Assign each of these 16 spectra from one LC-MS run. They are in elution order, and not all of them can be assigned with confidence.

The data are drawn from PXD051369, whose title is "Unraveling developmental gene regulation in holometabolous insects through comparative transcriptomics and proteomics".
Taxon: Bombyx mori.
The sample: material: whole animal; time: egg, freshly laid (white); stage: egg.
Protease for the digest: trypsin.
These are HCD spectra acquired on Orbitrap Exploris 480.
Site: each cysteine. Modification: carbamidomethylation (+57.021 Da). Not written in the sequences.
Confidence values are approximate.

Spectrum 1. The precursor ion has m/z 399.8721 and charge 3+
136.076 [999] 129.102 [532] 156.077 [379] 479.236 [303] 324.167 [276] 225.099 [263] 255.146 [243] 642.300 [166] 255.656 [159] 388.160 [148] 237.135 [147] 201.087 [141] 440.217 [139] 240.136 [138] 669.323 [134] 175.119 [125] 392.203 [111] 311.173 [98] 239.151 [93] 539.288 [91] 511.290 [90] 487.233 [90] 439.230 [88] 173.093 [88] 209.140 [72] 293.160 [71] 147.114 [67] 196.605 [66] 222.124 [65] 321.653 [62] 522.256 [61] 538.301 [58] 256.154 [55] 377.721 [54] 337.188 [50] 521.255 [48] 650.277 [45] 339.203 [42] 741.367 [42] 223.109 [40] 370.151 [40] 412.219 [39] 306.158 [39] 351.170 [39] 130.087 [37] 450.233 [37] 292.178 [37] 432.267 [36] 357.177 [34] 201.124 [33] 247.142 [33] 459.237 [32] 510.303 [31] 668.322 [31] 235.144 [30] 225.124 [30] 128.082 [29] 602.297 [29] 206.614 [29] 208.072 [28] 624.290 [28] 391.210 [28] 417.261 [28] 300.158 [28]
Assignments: 156.077 y1; 255.146 y2; 392.203 y3; 196.605 y3++; 479.236 y4; 642.300 y5; 321.653 y5++; 741.367 y6; 237.135 y2-H2O; 624.290 y5-H2O; 239.151 b2-H2O; 240.136 b2-NH3; 311.173 b3-NH3; 439.230 b4-H2O; 440.217 b4-NH3; 538.301 b5-H2O; 173.093 int AE-CO; 201.087 int AE; 225.099 int SH; 300.158 int AEV; 306.158 int SHV-H2O; 324.167 int SHV; 370.151 int YSH-H2O; 388.160 int YSH; 487.233 int VYSH; 136.076 Imm-Y
Call: QKAEVYSHVH
Match confidence: very strong, 99%
PTMs: none; Monoisotopic mass: 1196.5938 Da; Backbone bonds with an ion: 6 of 9; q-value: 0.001

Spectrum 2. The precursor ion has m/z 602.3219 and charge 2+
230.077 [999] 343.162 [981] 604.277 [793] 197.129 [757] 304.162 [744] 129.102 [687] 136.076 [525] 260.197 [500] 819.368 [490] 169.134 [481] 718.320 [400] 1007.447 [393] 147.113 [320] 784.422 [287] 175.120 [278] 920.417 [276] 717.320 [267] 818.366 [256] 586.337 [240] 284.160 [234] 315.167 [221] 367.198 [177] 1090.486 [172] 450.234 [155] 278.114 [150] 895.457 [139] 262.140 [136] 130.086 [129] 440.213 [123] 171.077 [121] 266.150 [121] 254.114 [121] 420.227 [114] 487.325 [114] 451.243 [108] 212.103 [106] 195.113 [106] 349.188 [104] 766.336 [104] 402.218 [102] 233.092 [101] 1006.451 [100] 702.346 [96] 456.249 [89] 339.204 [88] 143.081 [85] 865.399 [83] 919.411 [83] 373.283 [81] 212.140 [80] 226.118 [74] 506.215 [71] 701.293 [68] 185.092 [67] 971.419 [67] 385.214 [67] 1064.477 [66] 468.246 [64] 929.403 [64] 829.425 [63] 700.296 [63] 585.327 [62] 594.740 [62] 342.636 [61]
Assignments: 147.113 y1; 262.140 y2; 784.422 y7; 420.227 b3; 829.425 b7; 129.102 y1-H2O; 130.086 y1-NH3; 895.457 y8-NH3; 402.218 b3-H2O; 349.188 b6-H2O++; 136.076 Imm-Y
Call: KYQPTPNIDK
Match confidence: moderate, 65%

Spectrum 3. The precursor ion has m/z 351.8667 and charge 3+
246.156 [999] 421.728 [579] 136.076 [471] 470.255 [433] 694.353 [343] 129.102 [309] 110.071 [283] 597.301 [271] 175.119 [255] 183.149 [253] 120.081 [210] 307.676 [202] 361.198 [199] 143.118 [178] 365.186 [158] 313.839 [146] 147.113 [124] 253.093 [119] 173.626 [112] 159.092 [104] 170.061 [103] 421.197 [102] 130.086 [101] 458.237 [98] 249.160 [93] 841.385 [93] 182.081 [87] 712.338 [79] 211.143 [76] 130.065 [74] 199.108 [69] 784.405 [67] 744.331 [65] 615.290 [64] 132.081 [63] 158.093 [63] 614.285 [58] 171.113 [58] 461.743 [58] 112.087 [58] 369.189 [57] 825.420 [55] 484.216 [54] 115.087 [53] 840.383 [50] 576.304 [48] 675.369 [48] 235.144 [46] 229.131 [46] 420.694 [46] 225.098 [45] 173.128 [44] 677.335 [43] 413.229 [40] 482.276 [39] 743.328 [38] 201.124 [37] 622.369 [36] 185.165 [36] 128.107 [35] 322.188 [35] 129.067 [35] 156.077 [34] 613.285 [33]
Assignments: 175.119 y1; 246.156 y2; 458.237 y4; 307.676 y5++; 365.186 y6++; 421.728 y7++; 470.255 y8++; 313.839 y8+++; 211.143 b2; 158.093 y1-NH3; 229.131 y2-NH3; 712.338 y6-NH3; 825.420 y7-NH3; 461.743 y8-NH3++; 183.149 a2; 369.189 int DRP; 482.276 int PLDR; 484.216 int DRPD; 694.353 int PLDRPD; 112.087 Imm-R-NH3
Call: LPLDRPDAR picked at isotope +1
Match confidence: very strong, 99%
PTMs: none; Monoisotopic mass: 1051.5774 Da; Backbone bonds with an ion: 7 of 8; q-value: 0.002

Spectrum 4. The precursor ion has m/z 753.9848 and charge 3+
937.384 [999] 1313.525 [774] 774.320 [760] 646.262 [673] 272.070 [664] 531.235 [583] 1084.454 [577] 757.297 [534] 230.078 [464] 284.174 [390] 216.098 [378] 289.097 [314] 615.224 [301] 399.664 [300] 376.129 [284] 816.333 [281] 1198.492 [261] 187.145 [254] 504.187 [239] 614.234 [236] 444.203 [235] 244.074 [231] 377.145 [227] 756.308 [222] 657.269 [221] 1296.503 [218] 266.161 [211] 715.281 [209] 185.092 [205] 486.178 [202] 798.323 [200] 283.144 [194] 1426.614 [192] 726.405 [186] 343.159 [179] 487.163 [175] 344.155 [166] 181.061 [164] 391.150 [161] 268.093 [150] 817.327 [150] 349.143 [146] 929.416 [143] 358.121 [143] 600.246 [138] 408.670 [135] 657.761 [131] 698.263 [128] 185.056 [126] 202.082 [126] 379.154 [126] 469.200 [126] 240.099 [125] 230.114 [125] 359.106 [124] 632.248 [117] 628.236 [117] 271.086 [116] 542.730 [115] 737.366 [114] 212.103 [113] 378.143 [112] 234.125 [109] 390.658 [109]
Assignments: 284.174 y2; 444.203 y3; 531.235 y4; 646.262 y5; 774.320 y6; 937.384 y7; 469.200 y7++; 1084.454 y8; 542.730 y8++; 1198.492 y9; 1313.525 y10; 657.269 y10++; 1426.614 y11; 289.097 b2; 376.129 b3; 504.187 b4; 632.248 b5; 266.161 y2-H2O; 756.308 y6-H2O; 757.297 y6-NH3; 379.154 y6-NH3++; 1296.503 y10-NH3; 271.086 b2-H2O; 272.070 b2-NH3; 358.121 b3-H2O; 359.106 b3-NH3; 486.178 b4-H2O; 487.163 b4-NH3; 614.234 b5-H2O; 615.224 b5-NH3; 715.281 b6-H2O; 816.333 b7-H2O; 929.416 b8-H2O; 202.082 int N[+0.9840]N-CO; 212.103 int QT-H2O; 216.098 int SQ; 230.078 int N[+0.9840]N; 230.114 int QT; 343.159 int LN[+0.9840]N; 344.155 int SQQ; 377.145 int N[+0.9840]NF
Call: QCSQQTTLN[+0.9840]NFYQDSCHK
Match confidence: weak, 60%
Alternative assignments: QCSQQTTLNN[+0.9840]FYQDSCHK - weak, 40%
The peaks do not settle the modification site.

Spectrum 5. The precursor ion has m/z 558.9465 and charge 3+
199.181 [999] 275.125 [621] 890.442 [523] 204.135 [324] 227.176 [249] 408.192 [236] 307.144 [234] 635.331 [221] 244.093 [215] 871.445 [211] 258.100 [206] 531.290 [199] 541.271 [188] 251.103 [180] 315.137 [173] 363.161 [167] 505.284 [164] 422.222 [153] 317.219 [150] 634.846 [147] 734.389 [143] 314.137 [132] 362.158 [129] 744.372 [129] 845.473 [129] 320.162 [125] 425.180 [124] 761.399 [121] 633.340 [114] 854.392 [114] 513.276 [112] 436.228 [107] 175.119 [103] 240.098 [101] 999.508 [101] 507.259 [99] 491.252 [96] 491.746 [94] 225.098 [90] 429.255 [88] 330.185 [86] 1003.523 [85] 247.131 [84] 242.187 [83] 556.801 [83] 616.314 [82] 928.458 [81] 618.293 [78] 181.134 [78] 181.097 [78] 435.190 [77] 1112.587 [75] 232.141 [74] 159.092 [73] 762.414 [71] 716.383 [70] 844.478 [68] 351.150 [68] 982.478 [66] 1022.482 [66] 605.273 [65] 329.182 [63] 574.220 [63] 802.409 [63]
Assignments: 307.144 y2; 408.192 y3; 507.259 y4; 635.331 y5; 734.389 y6; 871.445 y7; 436.228 y7++; 999.508 y8; 1112.587 y9; 556.801 y9++; 634.846 y10++; 716.383 y11++; 802.409 y13++; 244.093 b3; 618.293 y5-NH3; 982.478 y8-NH3; 491.252 y8-H2O++; 491.746 y8-NH3++; 329.182 int QVT; 435.190 int DYK[+27.9949]
Call: AGDYK[+27.9949]IQHVQVTCK
Match confidence: strong, 90%
PTMs: formylation on K5; Monoisotopic mass: 1673.8195 Da; Backbone bonds with an ion: 11 of 13; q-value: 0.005

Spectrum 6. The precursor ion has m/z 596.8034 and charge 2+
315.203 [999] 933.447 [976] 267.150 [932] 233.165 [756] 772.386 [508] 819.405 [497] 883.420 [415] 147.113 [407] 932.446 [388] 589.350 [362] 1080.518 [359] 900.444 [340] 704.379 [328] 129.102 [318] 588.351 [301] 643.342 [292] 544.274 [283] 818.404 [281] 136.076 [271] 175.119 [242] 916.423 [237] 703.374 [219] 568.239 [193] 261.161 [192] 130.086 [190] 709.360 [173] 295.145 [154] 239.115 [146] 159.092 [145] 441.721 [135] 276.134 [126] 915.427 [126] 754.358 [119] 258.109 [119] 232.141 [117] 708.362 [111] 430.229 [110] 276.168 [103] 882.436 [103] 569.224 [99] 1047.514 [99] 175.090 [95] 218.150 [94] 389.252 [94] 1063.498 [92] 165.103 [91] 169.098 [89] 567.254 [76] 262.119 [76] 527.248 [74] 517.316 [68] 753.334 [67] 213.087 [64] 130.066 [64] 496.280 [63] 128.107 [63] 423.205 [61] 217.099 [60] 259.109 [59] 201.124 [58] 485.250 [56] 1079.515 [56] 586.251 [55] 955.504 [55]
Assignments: 175.119 y1; 276.168 y2; 389.252 y3; 517.316 y4; 588.351 y5; 703.374 y6; 818.404 y7; 932.446 y8; 1079.515 y9; 261.161 b2; 915.427 y8-NH3; 233.165 a2
Call: IFNN[+0.9840]DAQITR
Match confidence: very strong, 98%
PTMs: deamidation on N4; Monoisotopic mass: 1191.5884 Da; Backbone bonds with an ion: 9 of 9; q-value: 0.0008

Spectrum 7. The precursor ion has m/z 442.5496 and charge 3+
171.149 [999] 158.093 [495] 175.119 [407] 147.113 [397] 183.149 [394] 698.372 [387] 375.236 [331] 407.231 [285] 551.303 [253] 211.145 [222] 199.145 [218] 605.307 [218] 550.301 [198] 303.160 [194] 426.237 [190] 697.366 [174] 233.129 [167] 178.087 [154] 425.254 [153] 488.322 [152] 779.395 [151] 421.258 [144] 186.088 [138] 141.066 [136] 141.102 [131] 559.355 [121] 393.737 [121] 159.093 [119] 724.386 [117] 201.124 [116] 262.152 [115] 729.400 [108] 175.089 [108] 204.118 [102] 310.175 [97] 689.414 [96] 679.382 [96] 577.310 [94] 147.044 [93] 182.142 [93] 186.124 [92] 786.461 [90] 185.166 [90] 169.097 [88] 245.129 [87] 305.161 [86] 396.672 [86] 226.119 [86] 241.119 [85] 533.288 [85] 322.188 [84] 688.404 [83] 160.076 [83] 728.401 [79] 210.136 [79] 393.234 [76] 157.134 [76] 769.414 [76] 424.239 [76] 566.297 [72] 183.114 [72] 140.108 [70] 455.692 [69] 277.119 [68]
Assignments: 175.119 y1; 322.188 y2; 303.160 y5++; 605.307 b5; 158.093 y1-NH3; 305.161 y2-NH3
Call: FLLACDADPFR picked at isotope +1
Match confidence: very weak, 35%

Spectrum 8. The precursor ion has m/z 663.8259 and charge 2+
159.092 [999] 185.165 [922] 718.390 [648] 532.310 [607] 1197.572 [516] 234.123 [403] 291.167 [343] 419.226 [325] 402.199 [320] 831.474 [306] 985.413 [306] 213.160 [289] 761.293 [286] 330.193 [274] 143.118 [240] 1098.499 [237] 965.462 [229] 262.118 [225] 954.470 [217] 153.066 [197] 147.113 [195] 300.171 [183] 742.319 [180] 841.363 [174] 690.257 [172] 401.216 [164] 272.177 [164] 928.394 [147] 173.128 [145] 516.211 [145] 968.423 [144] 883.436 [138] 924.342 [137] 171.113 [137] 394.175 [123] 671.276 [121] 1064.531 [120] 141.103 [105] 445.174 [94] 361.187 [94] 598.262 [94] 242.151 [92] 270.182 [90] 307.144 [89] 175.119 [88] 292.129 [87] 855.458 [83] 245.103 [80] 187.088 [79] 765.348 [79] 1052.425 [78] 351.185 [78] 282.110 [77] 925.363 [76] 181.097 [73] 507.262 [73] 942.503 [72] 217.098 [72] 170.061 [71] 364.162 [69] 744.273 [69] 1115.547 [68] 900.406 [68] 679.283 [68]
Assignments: 147.113 y1; 307.144 y2; 394.175 y3; 507.262 y4; 765.348 y6; 965.462 y8; 1064.531 y9; 262.118 b2; 361.187 b3; 234.123 a2
Call: NFVSLEELSCK picked at isotope +1
Match confidence: strong, 90%
PTMs: only the fixed ones; Monoisotopic mass: 1324.6333 Da; Backbone bonds with an ion: 7 of 10; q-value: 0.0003

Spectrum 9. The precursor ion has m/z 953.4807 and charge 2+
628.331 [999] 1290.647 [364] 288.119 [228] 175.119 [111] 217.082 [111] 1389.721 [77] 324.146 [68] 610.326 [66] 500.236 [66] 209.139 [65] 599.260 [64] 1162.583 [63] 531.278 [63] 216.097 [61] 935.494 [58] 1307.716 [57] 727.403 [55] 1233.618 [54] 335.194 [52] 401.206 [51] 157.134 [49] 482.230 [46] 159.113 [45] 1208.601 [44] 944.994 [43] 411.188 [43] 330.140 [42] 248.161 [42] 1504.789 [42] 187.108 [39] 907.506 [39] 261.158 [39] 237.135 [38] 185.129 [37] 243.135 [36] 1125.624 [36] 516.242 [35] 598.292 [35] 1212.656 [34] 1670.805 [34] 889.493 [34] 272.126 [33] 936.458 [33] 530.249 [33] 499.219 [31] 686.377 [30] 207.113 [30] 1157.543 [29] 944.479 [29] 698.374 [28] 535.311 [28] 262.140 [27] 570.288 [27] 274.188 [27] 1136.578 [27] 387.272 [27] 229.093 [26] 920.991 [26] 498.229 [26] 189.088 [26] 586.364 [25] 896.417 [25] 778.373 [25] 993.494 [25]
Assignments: 531.278 y5; 628.331 y6; 727.403 y7; 1125.624 y11; 1212.656 y12; 217.082 b2; 288.119 b3; 401.206 b4; 530.249 b5; 610.326 y6-H2O; 189.088 a2; 944.479 parent-NH3++; 157.134 int AI-CO; 185.129 int AI; 243.135 int IE; 411.188 int PPSE; 482.230 int PPSEA
Call: SEAIEYSGDLLVPPSEAK picked at isotope +1
Match confidence: very strong, 99%
PTMs: none; Monoisotopic mass: 1903.9415 Da; Backbone bonds with an ion: 9 of 17; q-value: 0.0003

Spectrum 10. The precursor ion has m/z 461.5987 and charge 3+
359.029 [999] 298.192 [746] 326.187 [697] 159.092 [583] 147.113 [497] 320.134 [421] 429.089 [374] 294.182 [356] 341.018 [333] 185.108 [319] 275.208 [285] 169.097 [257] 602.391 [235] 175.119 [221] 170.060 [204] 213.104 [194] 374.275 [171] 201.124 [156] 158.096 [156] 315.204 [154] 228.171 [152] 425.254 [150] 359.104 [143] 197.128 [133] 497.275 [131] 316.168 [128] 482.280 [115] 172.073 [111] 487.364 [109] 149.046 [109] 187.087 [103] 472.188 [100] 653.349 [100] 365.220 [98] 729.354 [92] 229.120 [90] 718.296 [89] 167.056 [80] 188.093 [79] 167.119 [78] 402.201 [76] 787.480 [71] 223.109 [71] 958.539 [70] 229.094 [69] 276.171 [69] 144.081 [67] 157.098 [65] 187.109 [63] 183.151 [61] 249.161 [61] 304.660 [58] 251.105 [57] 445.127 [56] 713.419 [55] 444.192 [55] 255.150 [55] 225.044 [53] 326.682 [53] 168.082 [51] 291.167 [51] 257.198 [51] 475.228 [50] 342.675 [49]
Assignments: 147.113 y1; 275.208 y2; 374.275 y3; 487.364 y4; 602.391 y5; 787.480 y7; 958.539 y9; 326.187 b2; 425.254 b3; 482.280 b4; 653.349 b6; 257.198 y2-H2O; 713.419 y6-NH3; 298.192 a2; 229.094 int GNG; 159.092 Imm-W
Call: [+26.0157]-LWVGNGQDIVKK
Match confidence: strong, 90%
PTMs: an acetaldehyde adduct on the N-terminus; Monoisotopic mass: 1381.7718 Da; Backbone bonds with an ion: 10 of 11; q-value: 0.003

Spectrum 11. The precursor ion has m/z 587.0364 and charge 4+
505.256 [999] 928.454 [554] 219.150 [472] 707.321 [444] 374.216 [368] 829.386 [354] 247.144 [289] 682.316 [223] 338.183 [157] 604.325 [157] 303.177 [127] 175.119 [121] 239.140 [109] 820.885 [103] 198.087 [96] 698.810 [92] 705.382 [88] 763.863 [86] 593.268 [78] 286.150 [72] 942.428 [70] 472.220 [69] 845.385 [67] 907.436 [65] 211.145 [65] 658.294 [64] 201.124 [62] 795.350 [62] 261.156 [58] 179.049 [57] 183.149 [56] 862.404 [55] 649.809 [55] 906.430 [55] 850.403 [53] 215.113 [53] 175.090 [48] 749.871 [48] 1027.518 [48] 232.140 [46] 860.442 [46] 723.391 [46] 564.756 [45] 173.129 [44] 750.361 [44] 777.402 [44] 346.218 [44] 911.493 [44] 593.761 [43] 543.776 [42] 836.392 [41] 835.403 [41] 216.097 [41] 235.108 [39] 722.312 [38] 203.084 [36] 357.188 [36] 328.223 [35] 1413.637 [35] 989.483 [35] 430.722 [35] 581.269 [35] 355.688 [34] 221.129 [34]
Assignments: 175.119 y1; 303.177 y2; 374.216 y3; 505.256 y4; 604.325 y5; 338.183 y6++; 835.403 y7; 906.430 y8; 261.156 b2; 860.442 b6; 286.150 y2-NH3; 357.188 y3-NH3; 907.436 y8 13C
Call: FLWRAWTLAMCACAVMAQR picked at isotope +3
Match confidence: very strong, 99%
PTMs: only the fixed ones; Monoisotopic mass: 2341.1105 Da; Backbone bonds with an ion: 10 of 18

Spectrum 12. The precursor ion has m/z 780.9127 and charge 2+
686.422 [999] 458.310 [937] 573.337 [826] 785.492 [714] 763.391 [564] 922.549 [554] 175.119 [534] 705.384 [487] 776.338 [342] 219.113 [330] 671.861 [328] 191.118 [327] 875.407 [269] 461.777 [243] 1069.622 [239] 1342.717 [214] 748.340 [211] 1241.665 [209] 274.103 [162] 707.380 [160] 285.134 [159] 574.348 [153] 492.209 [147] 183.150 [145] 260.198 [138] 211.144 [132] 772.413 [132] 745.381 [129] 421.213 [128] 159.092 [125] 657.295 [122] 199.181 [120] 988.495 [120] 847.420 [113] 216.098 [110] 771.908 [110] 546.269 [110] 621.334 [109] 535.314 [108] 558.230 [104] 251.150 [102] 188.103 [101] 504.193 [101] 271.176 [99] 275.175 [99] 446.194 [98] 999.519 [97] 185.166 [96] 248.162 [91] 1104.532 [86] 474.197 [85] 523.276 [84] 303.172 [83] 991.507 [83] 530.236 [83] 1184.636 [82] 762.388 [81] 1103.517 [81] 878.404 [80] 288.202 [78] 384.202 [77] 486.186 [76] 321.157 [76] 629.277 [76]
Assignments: 175.119 y1; 288.202 y2; 458.310 y4; 573.337 y5; 686.422 y6; 785.492 y7; 922.549 y8; 461.777 y8++; 1069.622 y9; 535.314 y9++; 1184.636 y10; 1241.665 y11; 621.334 y11++; 1342.717 y12; 671.861 y12++; 707.380 y13++; 219.113 b2; 492.209 b5; 776.338 b7; 875.407 b8; 988.495 b9; 1103.517 b10; 271.176 y2-NH3; 474.197 b5-H2O; 191.118 a2; 748.340 a7; 771.908 parent-H2O++; 274.103 int TGD; 285.134 int FH; 384.202 int FHV; 772.413 parent-H2O++ 13C
Call: FATGDFHVIN[+0.9840]GILR
Match confidence: very strong, 99%
PTMs: deamidation on N10; Monoisotopic mass: 1559.8096 Da; Backbone bonds with an ion: 12 of 13; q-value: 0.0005

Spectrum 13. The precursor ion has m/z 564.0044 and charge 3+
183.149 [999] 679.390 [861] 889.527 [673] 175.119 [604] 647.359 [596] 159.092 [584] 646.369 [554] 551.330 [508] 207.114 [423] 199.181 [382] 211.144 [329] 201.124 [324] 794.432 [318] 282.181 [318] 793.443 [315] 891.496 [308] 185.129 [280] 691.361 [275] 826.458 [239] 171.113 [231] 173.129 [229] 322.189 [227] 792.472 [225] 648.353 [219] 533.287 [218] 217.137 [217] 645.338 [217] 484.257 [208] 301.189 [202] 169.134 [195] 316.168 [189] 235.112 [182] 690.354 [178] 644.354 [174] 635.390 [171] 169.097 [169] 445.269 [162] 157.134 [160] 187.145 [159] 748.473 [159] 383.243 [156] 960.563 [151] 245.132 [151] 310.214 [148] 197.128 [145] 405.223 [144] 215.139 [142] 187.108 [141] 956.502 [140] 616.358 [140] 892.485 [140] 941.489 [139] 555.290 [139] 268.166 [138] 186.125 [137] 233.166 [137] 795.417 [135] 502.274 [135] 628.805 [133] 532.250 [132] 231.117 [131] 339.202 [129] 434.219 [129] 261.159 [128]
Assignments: 383.243 y3; 551.330 y5; 679.390 y7; 792.472 y8; 889.527 y9; 445.269 y9++; 960.563 y10; 201.124 b2; 282.181 b3-H2O; 173.129 a2; 268.166 int PIG; 316.168 int MIA; 339.202 int APIG; 405.223 int PAHV
Call: ISVMIALAPIGAPAHVK picked at isotope +2
Match confidence: strong, 90%
PTMs: none; Monoisotopic mass: 1686.9855 Da; Backbone bonds with an ion: 7 of 16; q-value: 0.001

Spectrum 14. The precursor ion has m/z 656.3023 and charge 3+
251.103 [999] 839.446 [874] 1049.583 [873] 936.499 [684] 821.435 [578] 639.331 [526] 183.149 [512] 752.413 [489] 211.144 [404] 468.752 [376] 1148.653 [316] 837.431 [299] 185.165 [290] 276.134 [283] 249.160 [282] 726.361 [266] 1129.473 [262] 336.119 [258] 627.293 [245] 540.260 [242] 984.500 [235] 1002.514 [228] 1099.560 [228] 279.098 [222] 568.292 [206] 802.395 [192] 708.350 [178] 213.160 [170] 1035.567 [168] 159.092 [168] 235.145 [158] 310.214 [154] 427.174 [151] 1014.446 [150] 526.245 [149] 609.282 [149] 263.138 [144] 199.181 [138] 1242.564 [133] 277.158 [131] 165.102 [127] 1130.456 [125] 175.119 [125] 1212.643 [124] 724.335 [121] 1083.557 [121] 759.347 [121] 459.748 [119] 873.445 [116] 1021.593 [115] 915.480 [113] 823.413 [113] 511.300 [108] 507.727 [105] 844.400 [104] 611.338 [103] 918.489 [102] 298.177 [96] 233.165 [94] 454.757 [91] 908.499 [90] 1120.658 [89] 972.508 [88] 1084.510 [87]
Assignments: -
Call: no peptide assigned

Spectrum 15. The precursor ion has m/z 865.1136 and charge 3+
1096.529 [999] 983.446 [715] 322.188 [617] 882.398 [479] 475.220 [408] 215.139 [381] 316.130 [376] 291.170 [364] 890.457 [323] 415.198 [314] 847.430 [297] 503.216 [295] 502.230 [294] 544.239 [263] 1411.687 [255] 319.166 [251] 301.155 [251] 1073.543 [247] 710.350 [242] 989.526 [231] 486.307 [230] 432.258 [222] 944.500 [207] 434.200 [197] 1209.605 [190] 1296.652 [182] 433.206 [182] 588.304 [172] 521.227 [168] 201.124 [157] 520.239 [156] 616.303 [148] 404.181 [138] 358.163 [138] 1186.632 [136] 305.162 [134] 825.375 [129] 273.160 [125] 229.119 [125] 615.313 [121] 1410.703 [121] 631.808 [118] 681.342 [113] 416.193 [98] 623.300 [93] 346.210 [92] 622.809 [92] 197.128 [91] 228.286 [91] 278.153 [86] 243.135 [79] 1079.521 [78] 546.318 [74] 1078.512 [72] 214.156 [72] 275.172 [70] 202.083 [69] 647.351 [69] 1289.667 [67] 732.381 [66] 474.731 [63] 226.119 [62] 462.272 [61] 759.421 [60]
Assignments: 275.172 y2; 346.210 y3; 546.318 y5; 732.381 y7; 890.457 y9; 989.526 y10; 1289.667 y13; 243.135 b2; 215.139 a2
Call: EIPAANEVQHTLSNVVGTADSIAQK picked at isotope +1
Match confidence: moderate, 80%

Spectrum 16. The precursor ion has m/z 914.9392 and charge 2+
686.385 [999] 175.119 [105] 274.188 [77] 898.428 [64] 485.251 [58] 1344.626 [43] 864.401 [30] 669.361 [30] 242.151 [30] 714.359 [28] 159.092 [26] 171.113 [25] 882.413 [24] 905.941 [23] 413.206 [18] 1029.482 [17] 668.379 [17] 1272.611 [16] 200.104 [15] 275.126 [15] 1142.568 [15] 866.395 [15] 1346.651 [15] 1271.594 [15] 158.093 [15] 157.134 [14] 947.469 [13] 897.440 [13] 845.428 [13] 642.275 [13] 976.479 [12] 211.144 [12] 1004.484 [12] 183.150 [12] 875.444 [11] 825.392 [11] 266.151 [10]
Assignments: 175.119 y1; 485.251 y3; 825.392 y6; 882.413 y7; 1029.482 y8; 1142.568 y9; 714.359 y11++; 947.469 b7; 1004.484 b8; 1344.626 b11; 158.093 y1-NH3; 864.401 y7-H2O; 905.941 parent-H2O++
Call: [+42.0106]-LMDRELFGPQDFYR
Match confidence: strong, 85%
PTMs: acetylation on the N-terminus; Monoisotopic mass: 1827.8614 Da; Backbone bonds with an ion: 7 of 13; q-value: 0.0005